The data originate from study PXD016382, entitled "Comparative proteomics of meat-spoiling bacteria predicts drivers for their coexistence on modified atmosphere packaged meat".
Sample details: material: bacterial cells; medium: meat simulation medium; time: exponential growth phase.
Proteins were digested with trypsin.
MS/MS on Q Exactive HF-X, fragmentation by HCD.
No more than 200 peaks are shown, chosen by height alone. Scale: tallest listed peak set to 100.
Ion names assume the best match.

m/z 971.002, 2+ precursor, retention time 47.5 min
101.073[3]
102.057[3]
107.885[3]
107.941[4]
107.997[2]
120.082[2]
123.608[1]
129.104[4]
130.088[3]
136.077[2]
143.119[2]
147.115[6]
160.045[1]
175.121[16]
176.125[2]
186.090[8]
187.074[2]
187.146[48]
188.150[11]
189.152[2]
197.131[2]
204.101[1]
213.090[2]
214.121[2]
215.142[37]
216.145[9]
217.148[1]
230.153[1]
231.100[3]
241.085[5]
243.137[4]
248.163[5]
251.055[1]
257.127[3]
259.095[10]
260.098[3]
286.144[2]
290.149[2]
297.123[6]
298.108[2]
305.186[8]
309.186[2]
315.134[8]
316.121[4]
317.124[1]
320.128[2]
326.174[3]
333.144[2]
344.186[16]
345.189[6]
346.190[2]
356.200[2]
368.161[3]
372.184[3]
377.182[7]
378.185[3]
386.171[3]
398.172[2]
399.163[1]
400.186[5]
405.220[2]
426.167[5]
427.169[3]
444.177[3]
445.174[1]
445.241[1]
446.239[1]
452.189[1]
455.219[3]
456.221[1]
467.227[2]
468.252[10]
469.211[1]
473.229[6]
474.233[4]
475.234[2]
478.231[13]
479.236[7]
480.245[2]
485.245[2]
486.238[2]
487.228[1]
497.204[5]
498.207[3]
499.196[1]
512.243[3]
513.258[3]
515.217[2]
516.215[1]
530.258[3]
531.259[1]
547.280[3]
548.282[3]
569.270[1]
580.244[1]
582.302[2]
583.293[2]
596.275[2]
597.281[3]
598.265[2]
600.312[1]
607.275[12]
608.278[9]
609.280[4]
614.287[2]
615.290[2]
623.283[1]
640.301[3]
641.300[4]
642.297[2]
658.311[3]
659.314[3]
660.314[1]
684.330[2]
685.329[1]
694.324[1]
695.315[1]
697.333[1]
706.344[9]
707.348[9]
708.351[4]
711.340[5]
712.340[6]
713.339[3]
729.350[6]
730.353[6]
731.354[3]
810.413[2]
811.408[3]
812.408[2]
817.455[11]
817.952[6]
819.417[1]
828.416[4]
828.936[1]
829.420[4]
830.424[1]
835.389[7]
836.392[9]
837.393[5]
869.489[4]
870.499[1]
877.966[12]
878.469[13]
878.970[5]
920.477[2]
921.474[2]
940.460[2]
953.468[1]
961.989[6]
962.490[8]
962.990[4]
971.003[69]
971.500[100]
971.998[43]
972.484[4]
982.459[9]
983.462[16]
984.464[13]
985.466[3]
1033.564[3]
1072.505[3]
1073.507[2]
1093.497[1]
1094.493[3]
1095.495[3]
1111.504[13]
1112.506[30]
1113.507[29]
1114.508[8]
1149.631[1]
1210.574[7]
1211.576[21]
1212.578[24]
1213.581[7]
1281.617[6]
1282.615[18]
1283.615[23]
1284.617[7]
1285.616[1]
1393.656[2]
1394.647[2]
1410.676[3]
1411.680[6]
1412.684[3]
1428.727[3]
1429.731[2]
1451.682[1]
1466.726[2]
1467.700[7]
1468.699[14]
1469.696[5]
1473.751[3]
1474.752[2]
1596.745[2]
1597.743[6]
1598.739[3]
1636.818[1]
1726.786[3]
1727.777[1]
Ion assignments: 147.12 y1, 248.16 y2, 305.19 y3, 468.25 y4, 684.33 y6, 1072.51 y10, 1428.73 y13, 877.97 y16 2+, 187.07 b2, 286.14 b3, 400.19 b4, 600.31 b6, 869.49 b8, 1473.75 b14, 1636.82 b15, 129.10 y1-H2O, 130.09 y1-NH3, 230.15 y2-H2O, 1211.58 y11-NH3, 1411.68 y13-NH3, 706.34 y13-NH3 2+, 819.42 y15-H2O 2+, 582.30 b6-H2O, 961.99 precursor-H2O 2+, 962.49 precursor-NH3 2+, 971.00 precursor 2+, 102.06 imm(E), 120.08 imm(F), 136.08 imm(Y), 685.33 y6 isotope, 870.50 b8 isotope, 878.47 y16 2+ isotope, 878.97 y16 2+ 2nd isotope, 962.99 precursor-NH3 2+ isotope, 971.50 precursor 2+ isotope, 972.00 precursor 2+ 2nd isotope, 1073.51 y10 isotope, 1212.58 y11-NH3 isotope, 1213.58 y11-NH3 2nd isotope, 1412.68 y13-NH3 isotope, 1429.73 y13 isotope, 1474.75 b14 isotope
Hits:
- ADVNISIRPFGSSEYGTK: 99%
PTMs: none; Molecular formula: C85H133N23O29; Bonds covered: 11 of 17; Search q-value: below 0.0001; Neutral mass: 1939.989 Da; Order taken from the database: A1-D2, I7-R8, P9-S12, S13-E14
Probable second peptide in the scan: TLEEGQAVEFEVETSDR [z=2] - 175.12 y1, 215.14 b2, 290.15 y2, 344.19 b3, 377.18 y3, 473.23 b4, 478.23 y4, 607.28 y5, 658.31 b6, 729.35 b7, 828.42 b8, 835.39 y7, 982.46 y8, 1111.50 y9, 1210.57 y10, 1281.62 y11